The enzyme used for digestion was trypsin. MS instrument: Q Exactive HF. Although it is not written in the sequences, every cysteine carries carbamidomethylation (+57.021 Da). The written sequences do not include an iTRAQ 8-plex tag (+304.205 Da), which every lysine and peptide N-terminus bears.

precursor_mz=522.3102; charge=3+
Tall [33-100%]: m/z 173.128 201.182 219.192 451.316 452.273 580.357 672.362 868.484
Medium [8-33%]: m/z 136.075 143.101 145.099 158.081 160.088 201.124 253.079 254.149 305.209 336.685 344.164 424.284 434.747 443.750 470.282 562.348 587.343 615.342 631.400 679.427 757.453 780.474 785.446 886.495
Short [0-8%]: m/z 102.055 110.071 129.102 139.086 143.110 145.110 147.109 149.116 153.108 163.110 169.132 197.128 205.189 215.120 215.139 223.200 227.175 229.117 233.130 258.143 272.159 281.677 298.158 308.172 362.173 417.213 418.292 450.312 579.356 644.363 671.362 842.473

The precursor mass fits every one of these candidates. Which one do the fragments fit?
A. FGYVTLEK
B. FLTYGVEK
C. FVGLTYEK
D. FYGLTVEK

Candidate D. How many b and y ions match? 4 for A, 5 for B, 3 for C and 8 for D.

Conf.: almost certain
Peak annotations: 451.316 is y1, 580.357 is y2, 679.427 is y3, 780.474 is y4, 615.342 is b2, 672.362 is b3, 785.446 is b4, 886.495 is b5, 562.348 is y2-H2O, 281.677 is y2-H2O²⁺, 868.484 is b5-H2O, 424.284 is a1, 587.343 is a2, 644.363 is a3, 757.453 is a4, 173.128 is internal TV-CO, 197.128 is internal LT-H2O, 201.124 is internal TV, 215.139 is internal LT, 229.117 is internal VE, 254.149 is internal GLT-H2O, 272.159 is internal GLT, 102.055 is immonium E, 136.075 is immonium Y, 305.209 is intact tag